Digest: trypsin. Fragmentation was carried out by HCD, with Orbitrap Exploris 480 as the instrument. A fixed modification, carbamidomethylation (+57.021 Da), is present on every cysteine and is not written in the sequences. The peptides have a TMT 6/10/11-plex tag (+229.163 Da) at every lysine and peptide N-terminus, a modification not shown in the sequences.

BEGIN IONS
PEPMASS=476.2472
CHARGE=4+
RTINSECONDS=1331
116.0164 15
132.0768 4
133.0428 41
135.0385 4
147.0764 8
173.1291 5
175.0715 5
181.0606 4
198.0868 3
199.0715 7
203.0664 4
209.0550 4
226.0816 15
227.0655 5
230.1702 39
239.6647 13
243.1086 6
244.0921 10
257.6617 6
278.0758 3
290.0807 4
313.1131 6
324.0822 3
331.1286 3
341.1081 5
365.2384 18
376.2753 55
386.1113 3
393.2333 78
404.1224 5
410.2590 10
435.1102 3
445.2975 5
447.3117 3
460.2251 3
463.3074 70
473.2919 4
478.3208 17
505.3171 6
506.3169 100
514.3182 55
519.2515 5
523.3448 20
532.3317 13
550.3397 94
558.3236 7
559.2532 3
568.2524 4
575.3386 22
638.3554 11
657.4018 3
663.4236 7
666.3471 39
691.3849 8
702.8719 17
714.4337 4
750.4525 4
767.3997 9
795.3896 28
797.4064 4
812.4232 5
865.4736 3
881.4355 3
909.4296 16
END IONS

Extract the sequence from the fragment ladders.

Charge 4+ and m/z 476.2472 put the neutral mass of the precursor at 1900.960 Da.

y series, reading in from the C-terminus, initial value water plus a proton (19.018):
y1 376.2753: +357.2575 = K(+229.16)
y2 463.3074: +87.0321 = S
y3 550.3397: +87.0323 = S
y4 663.4236: +113.0839 = L/I
y5 750.4525: +87.0289 = S
y6 865.4736: +115.0211 = D
Step from the final y ion to the whole peptide (MH+): 1036.49 = a gap that this step does not resolve

For the b series, read from the N-terminus and start from a proton (1.007):
b1 393.2333: +392.2260 = Y with the terminal +229.16
b2 506.3169: +113.0836 = L/I
b3 666.3471: +160.0302 = C(+57.02)
b4 795.3896: +129.0425 = E
b5 909.4296: +114.0400 = N

Across the two ladders, b 909.4296 to the complement of y 865.4736: 128.07 = Q

Answer: the peptide is YICENQDSISSK, with calculated mass 1900.961 Da. The ladders do not distinguish L from I.

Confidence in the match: confident, 99%
Ion assignments:
y1: 376.2753
y2: 463.3074
y3: 550.3397
y4: 663.4236
y5: 750.4525
y6: 865.4736
b1: 393.2333
b2: 506.3169
b3: 666.3471
b4: 795.3896
b5: 909.4296
y2-H2O: 445.2975
y3-H2O: 532.3317
a1: 365.2384
a2: 478.3208
a3: 638.3554
a4: 767.3997
a5: 881.4355
internal SS-CO: 147.0764
internal SS: 175.0715
internal DS: 203.0664
internal EN-H2O: 226.0816
internal NQ: 243.1086
internal EN: 244.0921
internal CE: 290.0807
internal CEN-H2O: 386.1113
internal CEN: 404.1224
C(cam) immonium: 133.0428
whole tag: 230.1702